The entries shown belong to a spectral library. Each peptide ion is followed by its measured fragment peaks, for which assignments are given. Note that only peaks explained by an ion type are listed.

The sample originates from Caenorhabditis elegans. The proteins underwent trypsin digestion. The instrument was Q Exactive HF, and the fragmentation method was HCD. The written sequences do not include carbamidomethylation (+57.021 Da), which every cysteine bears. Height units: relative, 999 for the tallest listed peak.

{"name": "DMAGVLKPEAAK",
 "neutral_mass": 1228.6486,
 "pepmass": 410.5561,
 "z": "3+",
 "peakList": {"86.096": [445, "imm. L/I"], "88.039": [92, "a(1)"], "104.053": [127, "imm. M"], "129.102": [999, "y(1)-H2O"], "130.086": [174, "y(1)-NH3"], "147.113": [285, "y(1)"], "157.097": [71, "int GV"], "200.139": [46, "y(2)-H2O"], "218.150": [68, "y(2)"], "219.080": [893, "a(2)"], "228.134": [225, "int AGV"], "229.064": [51, "b(2)-H2O"], "242.186": [133, "int LK"], "247.075": [249, "b(2)"], "258.145": [61, "y(5)++"], "289.187": [110, "y(3)"], "298.140": [90, "int PEA"], "341.219": [43, "int AGVL"], "369.177": [93, "int PEAA"], "378.734": [68, "y(7)++"], "428.268": [45, "y(8)++"], "456.779": [223, "y(9)++"], "492.298": [281, "y(10)++"], "497.272": [68, "y(5)-H2O"], "515.283": [519, "y(5)"], "643.378": [169, "y(6)"], "756.461": [168, "y(7)"]}}
Estimated probability: 99%

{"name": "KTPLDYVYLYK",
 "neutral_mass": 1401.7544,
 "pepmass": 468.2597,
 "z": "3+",
 "peakList": {"129.102": [298, "y(1)-H2O"], "130.086": [186, "y(1)-NH3"], "136.076": [999, "imm. Y"], "147.113": [281, "y(1)"], "235.145": [59, "int YV-CO"], "249.160": [239, "int YL-CO"], "263.139": [65, "int YV"], "277.155": [106, "int YL"], "310.176": [445, "y(2)"], "326.171": [184, "int PLD"], "423.259": [95, "y(3)"], "489.233": [78, "int PLDY"], "555.313": [169, "b(5)"], "586.322": [466, "y(4)"], "718.375": [82, "b(6)"]}}
Estimated probability: 99%

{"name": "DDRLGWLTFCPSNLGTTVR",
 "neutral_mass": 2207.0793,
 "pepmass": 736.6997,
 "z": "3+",
 "peakList": {"159.091": [53, "imm. W"], "175.119": [74, "y(1)"], "533.305": [338, "y(5)"], "552.775": [64, "b(9)++"], "743.351": [78, "b(6)"], "760.432": [80, "y(7)"], "828.437": [64, "a(7)"], "847.462": [236, "y(8)"], "856.431": [211, "b(7)"], "939.463": [205, "b(8)-H2O"], "940.456": [90, "b(8)-NH3"], "944.515": [999, "y(9)"], "957.486": [230, "b(8)"], "1104.543": [411, "b(9)"], "1264.579": [109, "b(10)"]}}
Estimated probability: 99%

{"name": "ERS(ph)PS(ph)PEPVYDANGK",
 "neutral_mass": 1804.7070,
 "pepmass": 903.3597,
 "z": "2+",
 "peakList": {"129.103": [804, "y(1)-H2O"], "136.076": [143, "imm. Y"], "147.113": [143, "y(1)"], "186.123": [138, "y(2)-H2O"], "204.135": [999, "y(2)"], "318.178": [216, "y(3)"], "355.172": [555, "b(3)-H3PO4"], "389.217": [376, "y(4)"], "435.138": [366, "b(3)-H2O"], "453.150": [163, "b(3)"], "504.246": [140, "y(5)"], "619.223": [400, "b(5)-H3PO4"], "667.306": [156, "y(6)"], "846.396": [253, "y(8)-NH3"], "854.379": [192, "p-H3PO4++"], "863.434": [184, "y(8)"], "1089.529": [219, "y(10)"]}}
Estimated probability: 99%